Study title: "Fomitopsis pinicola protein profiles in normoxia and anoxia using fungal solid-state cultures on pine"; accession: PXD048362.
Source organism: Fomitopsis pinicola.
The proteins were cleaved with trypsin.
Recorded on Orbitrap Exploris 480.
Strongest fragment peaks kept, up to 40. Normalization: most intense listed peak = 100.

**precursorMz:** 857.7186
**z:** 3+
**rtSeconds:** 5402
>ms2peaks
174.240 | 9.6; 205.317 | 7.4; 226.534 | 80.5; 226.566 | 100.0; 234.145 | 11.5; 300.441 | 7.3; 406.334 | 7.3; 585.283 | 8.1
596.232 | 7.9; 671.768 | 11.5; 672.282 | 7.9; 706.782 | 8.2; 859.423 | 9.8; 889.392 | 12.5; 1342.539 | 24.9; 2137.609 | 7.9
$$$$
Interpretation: MDVC[+57.0215]IAAAGILNPDTDC[+57.0215]LEYDSK, uncertain
Measured neutral mass: 2570.134 Da
Marked peaks:
ion	m/z
y2	234.145
y11	1342.539
y11^2+	671.768
b9	889.392
b6-H2O	672.282